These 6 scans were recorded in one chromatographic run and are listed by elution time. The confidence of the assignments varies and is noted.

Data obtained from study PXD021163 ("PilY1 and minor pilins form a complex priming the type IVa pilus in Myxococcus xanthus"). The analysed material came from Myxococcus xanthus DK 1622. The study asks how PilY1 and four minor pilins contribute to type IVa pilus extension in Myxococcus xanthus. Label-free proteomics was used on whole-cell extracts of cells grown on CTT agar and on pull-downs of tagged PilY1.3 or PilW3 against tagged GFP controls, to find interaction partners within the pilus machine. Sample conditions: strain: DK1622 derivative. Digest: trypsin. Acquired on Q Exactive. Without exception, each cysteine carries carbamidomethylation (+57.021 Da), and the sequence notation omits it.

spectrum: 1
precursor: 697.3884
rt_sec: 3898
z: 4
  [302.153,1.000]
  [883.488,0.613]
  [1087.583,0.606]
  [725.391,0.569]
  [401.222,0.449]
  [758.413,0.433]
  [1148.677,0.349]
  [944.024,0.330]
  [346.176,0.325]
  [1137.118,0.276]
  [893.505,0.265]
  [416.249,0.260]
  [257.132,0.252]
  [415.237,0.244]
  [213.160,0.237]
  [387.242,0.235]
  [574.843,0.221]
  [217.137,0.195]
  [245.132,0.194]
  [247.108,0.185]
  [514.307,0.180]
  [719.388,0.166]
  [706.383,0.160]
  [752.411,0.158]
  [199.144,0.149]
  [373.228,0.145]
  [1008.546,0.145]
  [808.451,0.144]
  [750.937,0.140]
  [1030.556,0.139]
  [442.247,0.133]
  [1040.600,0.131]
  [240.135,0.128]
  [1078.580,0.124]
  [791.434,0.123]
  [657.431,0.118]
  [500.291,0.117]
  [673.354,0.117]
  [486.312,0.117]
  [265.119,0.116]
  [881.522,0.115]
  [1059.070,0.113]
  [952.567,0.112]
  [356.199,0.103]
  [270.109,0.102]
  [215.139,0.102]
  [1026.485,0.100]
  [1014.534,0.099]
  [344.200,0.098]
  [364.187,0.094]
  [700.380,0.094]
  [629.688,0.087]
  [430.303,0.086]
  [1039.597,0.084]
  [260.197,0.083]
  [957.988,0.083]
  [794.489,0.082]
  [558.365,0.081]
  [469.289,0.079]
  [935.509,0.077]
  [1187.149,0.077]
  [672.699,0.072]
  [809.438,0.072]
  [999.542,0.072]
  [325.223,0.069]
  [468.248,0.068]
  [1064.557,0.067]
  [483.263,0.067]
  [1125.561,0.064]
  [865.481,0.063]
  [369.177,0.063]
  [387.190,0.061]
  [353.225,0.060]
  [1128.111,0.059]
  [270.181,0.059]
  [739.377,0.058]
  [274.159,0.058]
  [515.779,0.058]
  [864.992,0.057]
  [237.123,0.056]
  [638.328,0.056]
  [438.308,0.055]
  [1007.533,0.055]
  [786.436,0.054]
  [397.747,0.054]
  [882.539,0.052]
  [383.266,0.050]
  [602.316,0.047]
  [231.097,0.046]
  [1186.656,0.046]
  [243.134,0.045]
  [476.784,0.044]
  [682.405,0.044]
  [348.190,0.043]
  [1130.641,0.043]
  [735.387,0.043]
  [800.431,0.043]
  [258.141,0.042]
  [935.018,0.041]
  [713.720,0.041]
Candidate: IGMLVVGTETGIDHSKPVASHVQGLLK
Confidence in the match: confident, 99%
Modified residues: none; Elemental formula: C123H208N34O37S; Error: +3.0 ppm; Explained intensity: 62%; Backbone bonds with an ion: 20 of 26; Measured neutral mass: 2785.524 Da
Marked peaks: 199.14 -> internal VV, 213.16 -> internal LV, 217.14 -> internal ML-CO, 231.10 -> internal TE, 245.13 -> internal ML, 260.20 -> y2, 274.16 -> a3, 302.15 -> b3, 325.22 -> internal KPV, 344.20 -> internal MLV, 387.19 -> internal VGTE, 387.24 -> a4, 397.75 -> y7^2+, 401.22 -> internal GMLV, 415.24 -> b4, 430.30 -> y4, 476.78 -> y9^2+, 486.31 -> a5, 514.31 -> b5, 558.37 -> y5, 574.84 -> y11^2+, 629.69 -> y18^3+, 657.43 -> y6, 672.70 -> y19^3+, 682.41 -> y13^2+, 706.38 -> y20^3+, 725.39 -> y21^3+, 750.94 -> y14^2+, 758.41 -> y22^3+, 791.43 -> y23^3+, 794.49 -> y7, 808.45 -> y15^2+, 864.99 -> y16^2+, 881.52 -> y8, 893.51 -> y17^2+, 935.02 -> y18-H2O^2+, 935.51 -> y18-NH3^2+, 944.02 -> y18^2+, 952.57 -> y9, 999.54 -> y19-H2O^2+, 1008.55 -> y19^2+, 1059.07 -> y20^2+, 1078.58 -> y21-H2O^2+, 1087.58 -> y21^2+, 1128.11 -> y22-H2O^2+, 1137.12 -> y22^2+, 1148.68 -> y11, 1186.66 -> y23^2+, 1187.15 -> y23^2+ isotope

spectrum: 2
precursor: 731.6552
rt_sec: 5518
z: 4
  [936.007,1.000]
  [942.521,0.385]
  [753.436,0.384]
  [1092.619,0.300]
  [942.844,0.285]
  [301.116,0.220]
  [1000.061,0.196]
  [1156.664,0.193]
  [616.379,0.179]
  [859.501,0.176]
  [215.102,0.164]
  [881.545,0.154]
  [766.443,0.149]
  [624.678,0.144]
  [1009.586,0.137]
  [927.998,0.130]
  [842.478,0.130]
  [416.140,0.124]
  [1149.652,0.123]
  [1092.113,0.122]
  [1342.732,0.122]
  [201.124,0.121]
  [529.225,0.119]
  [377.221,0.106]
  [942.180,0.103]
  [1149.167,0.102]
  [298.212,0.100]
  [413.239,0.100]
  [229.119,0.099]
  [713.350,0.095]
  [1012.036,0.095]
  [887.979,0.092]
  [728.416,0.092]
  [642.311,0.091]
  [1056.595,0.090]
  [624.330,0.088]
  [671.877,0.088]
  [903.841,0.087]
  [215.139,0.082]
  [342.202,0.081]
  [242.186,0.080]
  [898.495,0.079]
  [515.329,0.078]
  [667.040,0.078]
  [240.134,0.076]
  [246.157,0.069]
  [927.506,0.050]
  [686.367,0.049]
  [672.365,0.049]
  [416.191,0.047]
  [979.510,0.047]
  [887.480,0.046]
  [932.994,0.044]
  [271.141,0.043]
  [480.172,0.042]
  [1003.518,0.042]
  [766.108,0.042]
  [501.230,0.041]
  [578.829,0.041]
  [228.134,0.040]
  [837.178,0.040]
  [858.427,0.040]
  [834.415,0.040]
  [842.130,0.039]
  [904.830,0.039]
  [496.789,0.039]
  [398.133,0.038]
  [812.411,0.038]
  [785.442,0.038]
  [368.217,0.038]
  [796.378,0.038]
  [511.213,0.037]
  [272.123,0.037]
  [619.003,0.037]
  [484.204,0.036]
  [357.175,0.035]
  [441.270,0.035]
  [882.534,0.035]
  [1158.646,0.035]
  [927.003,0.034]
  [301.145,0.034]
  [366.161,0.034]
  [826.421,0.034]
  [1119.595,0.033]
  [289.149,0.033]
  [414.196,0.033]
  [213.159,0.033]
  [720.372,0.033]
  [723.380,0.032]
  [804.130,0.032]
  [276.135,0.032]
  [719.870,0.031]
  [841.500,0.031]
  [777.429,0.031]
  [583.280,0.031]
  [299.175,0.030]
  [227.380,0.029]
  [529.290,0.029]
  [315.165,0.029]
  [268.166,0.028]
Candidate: VDGQDLLALKPGFNIWFQKHTLNLR
Confidence in the match: confident, 99%
Modified residues: none; Elemental formula: C136H211N37O35; Error: +1.7 ppm; Explained intensity: 61%; Backbone bonds with an ion: 19 of 24; Measured neutral mass: 2922.592 Da
Marked peaks: 201.12 -> internal DL-CO, 215.10 -> b2, 215.14 -> internal TL, 228.13 -> internal NI, 229.12 -> internal DL, 242.19 -> internal LK, 272.12 -> b3, 276.14 -> internal FQ, 298.21 -> internal LLA, 301.12 -> internal DGQ, 342.20 -> internal DLL, 357.18 -> internal QDL, 368.22 -> y6-H2O^2+, 377.22 -> y6^2+, 413.24 -> internal DLLA, 414.20 -> internal GQDL, 416.14 -> internal DGQD, 416.19 -> internal PGFN, 441.27 -> y7^2+, 496.79 -> y8-NH3^2+, 515.33 -> y4, 578.83 -> y9^2+, 616.38 -> y5, 624.33 -> y15^3+, 667.04 -> y16^3+, 671.88 -> y10^2+, 723.38 -> b7-H2O, 728.42 -> y11^2+, 753.44 -> y6, 766.11 -> y19^3+, 785.44 -> y12^2+, 812.41 -> b8, 842.13 -> y21^3+, 881.55 -> y7, 887.48 -> y14^2+, 887.98 -> y14^2+ isotope, 903.84 -> y23^3+, 927.00 -> y15-H2O^2+, 927.51 -> y15-NH3^2+, 936.01 -> y15^2+, 942.18 -> y24^3+, 1000.06 -> y16^2+, 1009.59 -> y8, 1056.60 -> y17^2+, 1092.11 -> y18^2+, 1092.62 -> y18^2+ isotope, 1156.66 -> y9, 1342.73 -> y10

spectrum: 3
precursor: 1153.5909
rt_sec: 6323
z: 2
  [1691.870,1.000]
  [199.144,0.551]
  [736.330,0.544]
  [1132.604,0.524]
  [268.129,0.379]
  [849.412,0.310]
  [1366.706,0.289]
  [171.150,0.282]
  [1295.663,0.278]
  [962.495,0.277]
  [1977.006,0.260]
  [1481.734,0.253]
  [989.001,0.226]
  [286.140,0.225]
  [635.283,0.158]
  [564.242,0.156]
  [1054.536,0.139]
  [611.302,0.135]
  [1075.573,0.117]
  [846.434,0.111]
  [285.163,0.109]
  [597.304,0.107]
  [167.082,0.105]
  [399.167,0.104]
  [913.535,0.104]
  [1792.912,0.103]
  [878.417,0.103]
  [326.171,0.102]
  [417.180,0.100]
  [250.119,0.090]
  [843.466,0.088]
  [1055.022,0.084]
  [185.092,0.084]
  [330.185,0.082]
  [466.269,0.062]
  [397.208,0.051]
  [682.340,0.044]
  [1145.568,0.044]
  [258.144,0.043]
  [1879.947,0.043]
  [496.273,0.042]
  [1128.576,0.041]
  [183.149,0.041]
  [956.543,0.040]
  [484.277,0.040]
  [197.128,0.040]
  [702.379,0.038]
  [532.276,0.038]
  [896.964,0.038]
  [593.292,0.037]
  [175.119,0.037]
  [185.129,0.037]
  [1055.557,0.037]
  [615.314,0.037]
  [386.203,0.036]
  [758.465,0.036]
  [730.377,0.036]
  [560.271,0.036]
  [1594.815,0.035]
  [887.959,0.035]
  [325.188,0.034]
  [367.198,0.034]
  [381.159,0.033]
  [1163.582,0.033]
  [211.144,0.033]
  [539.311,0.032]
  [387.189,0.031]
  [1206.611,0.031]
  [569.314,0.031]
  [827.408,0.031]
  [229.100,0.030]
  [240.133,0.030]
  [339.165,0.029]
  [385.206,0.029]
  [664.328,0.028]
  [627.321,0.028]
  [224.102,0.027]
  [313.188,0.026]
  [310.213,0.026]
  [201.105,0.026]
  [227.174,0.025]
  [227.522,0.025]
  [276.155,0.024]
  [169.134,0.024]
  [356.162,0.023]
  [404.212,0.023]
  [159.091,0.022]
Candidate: VVMPSTPLDAYGLLITACQEK
Confidence in the match: confident, 99%
Modified residues: only the fixed ones; Elemental formula: C102H168N24O32S2; Error: -1.1 ppm; Explained intensity: 80%; Backbone bonds with an ion: 18 of 20; Measured neutral mass: 2305.167 Da
Marked peaks: 167.08 -> internal PS-H2O, 171.15 -> a2, 183.15 -> internal PL-CO, 185.09 -> internal PS, 199.14 -> b2, 201.11 -> internal MP-CO, 211.14 -> internal PL, 227.17 -> internal LL, 229.10 -> internal MP, 258.14 -> y2-H2O, 268.13 -> internal PST-H2O, 276.16 -> y2, 286.14 -> internal PST, 326.17 -> internal PLD, 330.19 -> b3, 386.20 -> y3-H2O, 387.19 -> y3-NH3, 397.21 -> internal PLDA, 404.21 -> y3, 417.18 -> internal MPST, 496.27 -> internal PSTPL, 560.27 -> internal PLDAY, 564.24 -> y4, 597.30 -> b6-H2O, 611.30 -> internal PSTPLD, 615.31 -> b6, 635.28 -> y5, 736.33 -> y6, 846.43 -> y15^2+, 849.41 -> y7, 887.96 -> y16-H2O^2+, 896.96 -> y16^2+, 962.50 -> y8, 989.00 -> y18^2+, 1054.54 -> y19^2+, 1075.57 -> y9, 1132.60 -> y10, 1295.66 -> y11, 1366.71 -> y12, 1481.73 -> y13, 1594.82 -> y14, 1691.87 -> y15, 1792.91 -> y16, 1879.95 -> y17, 1977.01 -> y18

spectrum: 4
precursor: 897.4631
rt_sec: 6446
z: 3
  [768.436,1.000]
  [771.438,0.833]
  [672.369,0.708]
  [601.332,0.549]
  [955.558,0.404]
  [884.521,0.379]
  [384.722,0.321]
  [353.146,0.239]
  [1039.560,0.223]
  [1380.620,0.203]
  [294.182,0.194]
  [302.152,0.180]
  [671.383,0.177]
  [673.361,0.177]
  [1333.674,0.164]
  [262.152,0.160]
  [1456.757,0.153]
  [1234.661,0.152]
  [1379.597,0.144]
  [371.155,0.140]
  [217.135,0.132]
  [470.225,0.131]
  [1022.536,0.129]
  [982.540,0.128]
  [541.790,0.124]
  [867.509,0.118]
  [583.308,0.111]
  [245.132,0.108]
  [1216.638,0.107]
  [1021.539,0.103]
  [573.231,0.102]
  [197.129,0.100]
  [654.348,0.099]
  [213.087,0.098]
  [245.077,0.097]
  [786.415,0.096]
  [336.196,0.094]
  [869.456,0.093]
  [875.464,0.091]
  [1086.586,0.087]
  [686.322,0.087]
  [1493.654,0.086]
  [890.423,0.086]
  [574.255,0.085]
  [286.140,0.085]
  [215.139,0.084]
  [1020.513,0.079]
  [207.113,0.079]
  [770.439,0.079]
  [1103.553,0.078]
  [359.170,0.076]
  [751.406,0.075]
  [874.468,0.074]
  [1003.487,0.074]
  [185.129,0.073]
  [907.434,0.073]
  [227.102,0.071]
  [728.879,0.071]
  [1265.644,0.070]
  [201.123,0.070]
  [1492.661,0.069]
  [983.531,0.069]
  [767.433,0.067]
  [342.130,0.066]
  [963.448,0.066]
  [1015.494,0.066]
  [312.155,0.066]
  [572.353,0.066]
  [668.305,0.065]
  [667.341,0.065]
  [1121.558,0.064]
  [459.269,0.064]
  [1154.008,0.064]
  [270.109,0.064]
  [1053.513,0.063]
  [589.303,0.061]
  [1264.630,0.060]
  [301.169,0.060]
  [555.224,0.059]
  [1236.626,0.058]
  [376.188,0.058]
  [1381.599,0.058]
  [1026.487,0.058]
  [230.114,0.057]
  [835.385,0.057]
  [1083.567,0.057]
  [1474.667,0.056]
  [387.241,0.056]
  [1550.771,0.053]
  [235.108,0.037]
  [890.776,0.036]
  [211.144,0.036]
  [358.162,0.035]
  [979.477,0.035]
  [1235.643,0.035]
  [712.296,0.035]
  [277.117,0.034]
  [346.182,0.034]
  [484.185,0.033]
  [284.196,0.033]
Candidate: AYPFNSQVLTLPDGTMAIVAPIESR
Confidence in the match: fairly confident, 90%
Modified residues: none; Elemental formula: C121H192N30O37S; Error: -4.1 ppm; Explained intensity: 35%; Backbone bonds with an ion: 11 of 24; Measured neutral mass: 2689.367 Da
Marked peaks: 207.11 -> a2, 235.11 -> b2, 262.15 -> y2, 270.11 -> internal PDG, 284.20 -> internal AIV, 301.17 -> y5^2+, 359.17 -> internal PFN, 371.16 -> internal PDGT, 573.23 -> internal PDGTMA, 601.33 -> y5, 672.37 -> y6, 728.88 -> y14^2+, 771.44 -> y7, 884.52 -> y8, 907.43 -> b8, 955.56 -> y9, 1003.49 -> b9-NH3, 1020.51 -> b9, 1103.55 -> b10-H2O, 1121.56 -> b10, 1216.64 -> b11-H2O, 1456.76 -> y14

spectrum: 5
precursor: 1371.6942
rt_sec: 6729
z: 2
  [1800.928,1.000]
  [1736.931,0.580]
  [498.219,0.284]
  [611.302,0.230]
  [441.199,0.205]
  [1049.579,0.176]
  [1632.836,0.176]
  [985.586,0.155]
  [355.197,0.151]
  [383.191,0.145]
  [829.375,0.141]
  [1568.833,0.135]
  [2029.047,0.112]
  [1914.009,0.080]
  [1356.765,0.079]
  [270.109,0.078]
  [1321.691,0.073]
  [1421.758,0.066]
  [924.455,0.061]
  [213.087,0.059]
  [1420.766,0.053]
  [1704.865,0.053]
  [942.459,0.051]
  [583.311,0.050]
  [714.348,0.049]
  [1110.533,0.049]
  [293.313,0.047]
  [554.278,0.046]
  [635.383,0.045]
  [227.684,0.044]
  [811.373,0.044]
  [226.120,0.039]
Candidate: SMIGPDIDIPAPDVGTNPGIM[Oxidation]ALLYR
Confidence in the match: fairly confident, 85%
Not ruled out: other [doubtful, 15%]
Modified residues: oxidation on M21; Elemental formula: C121H196N30O38S2; Error: -1.1 ppm; Explained intensity: 78%; Backbone bonds with an ion: 8 of 25; Measured neutral mass: 2741.374 Da
Marked peaks: 213.09 -> internal PD, 270.11 -> internal GPD, 383.19 -> internal IGPD, 441.20 -> internal PDID, 554.28 -> internal PDIDI, 635.38 -> y5, 714.35 -> b7, 829.38 -> b8, 924.46 -> b9-H2O, 942.46 -> b9, 985.59 -> y9-CH4SO, 1049.58 -> y9, 1321.69 -> y12, 1356.77 -> y13-CH4SO, 1420.77 -> y13, 1421.76 -> y13 isotope, 1568.83 -> y15-CH4SO, 1632.84 -> y15, 1736.93 -> y17-CH4SO, 1800.93 -> y17, 1914.01 -> y18, 2029.05 -> y19

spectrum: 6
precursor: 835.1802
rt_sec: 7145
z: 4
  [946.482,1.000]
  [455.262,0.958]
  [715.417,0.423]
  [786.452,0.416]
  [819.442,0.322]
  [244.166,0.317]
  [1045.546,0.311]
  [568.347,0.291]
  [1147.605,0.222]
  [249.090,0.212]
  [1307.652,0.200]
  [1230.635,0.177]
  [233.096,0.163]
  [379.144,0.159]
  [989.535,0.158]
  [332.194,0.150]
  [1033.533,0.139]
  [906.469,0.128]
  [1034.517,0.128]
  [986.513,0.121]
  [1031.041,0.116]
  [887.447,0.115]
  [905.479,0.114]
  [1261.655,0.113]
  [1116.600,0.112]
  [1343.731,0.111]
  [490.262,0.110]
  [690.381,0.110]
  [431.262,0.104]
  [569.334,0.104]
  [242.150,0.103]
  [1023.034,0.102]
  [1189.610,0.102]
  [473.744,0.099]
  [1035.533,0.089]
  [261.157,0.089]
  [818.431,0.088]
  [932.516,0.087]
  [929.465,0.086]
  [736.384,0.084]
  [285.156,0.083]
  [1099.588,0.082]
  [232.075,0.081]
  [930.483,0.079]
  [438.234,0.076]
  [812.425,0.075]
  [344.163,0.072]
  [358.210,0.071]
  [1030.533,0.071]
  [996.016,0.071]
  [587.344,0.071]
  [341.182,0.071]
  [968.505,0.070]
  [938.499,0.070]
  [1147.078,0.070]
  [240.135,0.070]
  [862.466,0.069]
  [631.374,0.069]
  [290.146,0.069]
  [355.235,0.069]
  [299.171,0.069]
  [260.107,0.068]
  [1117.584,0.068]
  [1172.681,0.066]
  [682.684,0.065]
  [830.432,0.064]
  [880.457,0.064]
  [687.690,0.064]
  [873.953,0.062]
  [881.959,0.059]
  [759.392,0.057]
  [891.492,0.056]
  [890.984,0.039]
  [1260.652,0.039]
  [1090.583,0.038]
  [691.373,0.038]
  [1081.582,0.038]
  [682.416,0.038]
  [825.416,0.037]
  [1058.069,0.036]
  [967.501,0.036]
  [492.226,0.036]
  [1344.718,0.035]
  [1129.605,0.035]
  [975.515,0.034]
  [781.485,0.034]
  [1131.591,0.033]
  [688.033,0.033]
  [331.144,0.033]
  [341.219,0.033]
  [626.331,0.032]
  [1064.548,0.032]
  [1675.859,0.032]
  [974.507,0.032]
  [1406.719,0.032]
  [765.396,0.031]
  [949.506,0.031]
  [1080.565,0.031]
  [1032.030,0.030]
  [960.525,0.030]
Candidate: MTPVM[Oxidation]CGSAYKNKGVQLLLNAVCAFLPNPK
Confidence in the match: leaning, 65%
Not ruled out: M[Oxidation]TPVMCGSAYKNKGVQLLLNAVCAFLPNPK [doubtful, 25%]
Measured neutral mass: 3336.692 Da
Marked peaks (top candidate): 232.08 -> internal CA, 233.10 -> b2, 242.15 -> internal QL, 244.17 -> y2, 260.11 -> internal VC, 285.16 -> internal GVQ, 299.17 -> internal LNA, 331.14 -> internal AVC, 341.18 -> y3-NH3, 341.22 -> internal VQL, 344.16 -> internal PVM[Oxidation], 355.24 -> internal QLL, 358.21 -> y3, 379.14 -> internal CAF, 438.23 -> y4-NH3, 455.26 -> y4, 473.74 -> y8^2+, 492.23 -> internal CAFL, 568.35 -> y5, 715.42 -> y6, 786.45 -> y7, 929.47 -> y8-NH3, 946.48 -> y8, 1045.55 -> y9, 1064.55 -> b29^3+, 1116.60 -> y10, 1147.08 -> b21^2+, 1230.64 -> y11, 1343.73 -> y12
Probable second peptide in the scan: VLDGAILVLCSVAGVQSQSITVDR [z=3] - 290.15 -> y2, 490.26 -> y4, 569.33 -> b6, 682.42 -> b7, 690.38 -> y6, 781.49 -> b8, 1033.53 -> y9, 1260.65 -> y12